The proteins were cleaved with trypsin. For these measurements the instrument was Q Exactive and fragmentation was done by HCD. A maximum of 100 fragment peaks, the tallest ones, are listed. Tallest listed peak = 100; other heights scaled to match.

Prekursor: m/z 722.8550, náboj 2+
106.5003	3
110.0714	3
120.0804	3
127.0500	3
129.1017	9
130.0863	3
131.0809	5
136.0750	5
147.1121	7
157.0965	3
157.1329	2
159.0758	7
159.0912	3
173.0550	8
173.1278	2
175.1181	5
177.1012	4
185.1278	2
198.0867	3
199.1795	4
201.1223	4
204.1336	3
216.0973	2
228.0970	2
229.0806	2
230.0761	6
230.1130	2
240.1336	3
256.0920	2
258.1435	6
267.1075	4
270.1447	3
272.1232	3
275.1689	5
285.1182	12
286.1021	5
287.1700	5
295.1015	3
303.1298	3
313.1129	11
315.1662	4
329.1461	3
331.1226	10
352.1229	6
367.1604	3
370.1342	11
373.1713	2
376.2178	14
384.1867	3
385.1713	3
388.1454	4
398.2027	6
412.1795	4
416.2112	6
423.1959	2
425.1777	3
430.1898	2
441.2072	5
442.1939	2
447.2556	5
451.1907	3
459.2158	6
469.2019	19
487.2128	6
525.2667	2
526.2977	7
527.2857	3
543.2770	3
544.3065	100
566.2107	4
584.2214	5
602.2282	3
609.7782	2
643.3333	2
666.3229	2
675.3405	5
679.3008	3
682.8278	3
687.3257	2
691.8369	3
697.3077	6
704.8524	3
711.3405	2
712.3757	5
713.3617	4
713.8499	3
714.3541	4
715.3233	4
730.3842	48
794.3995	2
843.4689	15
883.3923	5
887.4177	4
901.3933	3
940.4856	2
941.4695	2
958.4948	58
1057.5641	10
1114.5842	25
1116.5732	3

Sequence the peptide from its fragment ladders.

The precursor, m/z 722.8550 with charge state 2+, has neutral mass 1443.695 Da.

y ions in order from the C-terminus, measured from water plus a proton (19.018):
y1 147.1121: +128.0943 = K
y2 275.1689: +128.0568 = Q
y3 376.2178: +101.0489 = T
y4 447.2556: +71.0378 = A
y5 544.3065: +97.0509 = P
y6 730.3842: +186.0777 = W
y7 843.4689: +113.0847 = L/I
y8 958.4948: +115.0259 = D
y9 1057.5641: +99.0693 = V
y10 1114.5842: +57.0201 = G
Last y ion to whole peptide (MH+): 330.12 = a gap (residues unknown)

From the N-terminus, the b series, with one proton (1.007) as its origin:
b2 173.0550: +172.0477 = a mass that would fit D + G
b3 230.0761: +57.0211 = G
b4 331.1226: +101.0465 = T
b5 388.1454: +57.0228 = G
b6 487.2128: +99.0674 = V
b8 715.3233: +228.1105 = a mass that would fit D + L/I, or E + V, or M + P
b9 901.3933: +186.0700 = W

These singly charged ions give only part of the sequence: <gap 172.0477>GTGVDLWPATQK. L is written for L/I.

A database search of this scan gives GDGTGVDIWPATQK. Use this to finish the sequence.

172.0477 Da is GD, whose residues add up to 172.048.
Total: 1443.699 Da calculated, 1443.695 Da from the precursor.

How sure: confident
Fragment assignments: 544.3065: y5; 958.4948: y8; 730.3842: y6; 1114.5842: y10; 469.2019: b6-18; 843.4689: y7; 376.2178: y3; 370.1342: b5-18; 313.1129: b4-18; 1057.5641: y9; 331.1226: b4; 129.1017: y1-18; 173.0550: b2; 526.2977: y5-18; 147.1121: y1; 159.0758: GT internal; 459.2158: a6; 487.2128: b6; 697.3077: b8-18; 398.2027: PATQ internal; 230.0761: b3; 258.1435: y2-17; 131.0809: GT-28 internal; 883.3923: b9-18; 447.2556: y4; 712.3757: y6-18; 275.1689: y2; 714.3541: precursor-18^2+ isotope; 715.3233: b8; 713.3617: y6-17; 388.1454: b5; 315.1662: GTGV internal; 198.0867: GTG-18 internal; 527.2857: y5-17; 159.0912: imm. W; 713.8499: precursor-18^2+; 901.3933: b9; 303.1298: a4; 130.0863: y1-17; 157.0965: GV internal; 272.1232: GVD internal; 270.1447: PAT internal; 373.1713: TGVD internal; 216.0973: GTG internal; 230.1130: TQ internal; 687.3257: a8; 940.4856: y8-18; 941.4695: y8-17